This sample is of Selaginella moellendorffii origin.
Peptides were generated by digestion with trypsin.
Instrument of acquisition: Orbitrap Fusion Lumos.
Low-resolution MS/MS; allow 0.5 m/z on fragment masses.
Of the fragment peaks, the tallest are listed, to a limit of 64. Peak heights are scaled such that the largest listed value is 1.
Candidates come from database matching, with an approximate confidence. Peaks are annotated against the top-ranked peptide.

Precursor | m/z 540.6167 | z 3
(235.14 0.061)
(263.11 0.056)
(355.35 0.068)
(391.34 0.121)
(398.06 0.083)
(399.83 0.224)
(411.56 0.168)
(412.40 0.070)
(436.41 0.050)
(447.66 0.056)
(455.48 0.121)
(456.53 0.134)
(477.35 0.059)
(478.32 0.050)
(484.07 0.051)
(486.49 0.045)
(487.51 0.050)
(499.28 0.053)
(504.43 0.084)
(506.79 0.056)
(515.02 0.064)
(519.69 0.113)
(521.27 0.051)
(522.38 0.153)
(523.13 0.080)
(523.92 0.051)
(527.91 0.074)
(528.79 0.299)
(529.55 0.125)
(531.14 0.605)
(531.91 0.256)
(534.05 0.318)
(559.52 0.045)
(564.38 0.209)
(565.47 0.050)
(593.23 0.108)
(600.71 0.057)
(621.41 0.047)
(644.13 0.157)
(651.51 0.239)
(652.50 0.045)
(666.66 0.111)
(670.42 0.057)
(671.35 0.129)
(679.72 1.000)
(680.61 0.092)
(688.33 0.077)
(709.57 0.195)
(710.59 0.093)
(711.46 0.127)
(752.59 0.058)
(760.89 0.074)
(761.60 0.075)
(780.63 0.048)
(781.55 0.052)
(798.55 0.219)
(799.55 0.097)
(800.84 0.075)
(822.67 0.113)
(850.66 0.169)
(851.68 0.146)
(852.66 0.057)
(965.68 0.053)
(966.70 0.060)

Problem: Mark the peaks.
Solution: 436.41 y3, 564.38 y4, 711.46 y5, 798.55 y6, 399.83 y6^2, 456.53 y7^2, 709.57 b7, 355.35 b7^2, 822.67 b8, 455.48 b9^2, 528.79 b10^2, 593.23 b11^2, 666.66 b12^2, 522.38 b5-NH3, 565.47 y4 iso1, 710.59 b7 iso1, 799.55 y6 iso1

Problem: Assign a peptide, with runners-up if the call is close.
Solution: VDRPAGIISFQM(ox)NR
Confidence: confident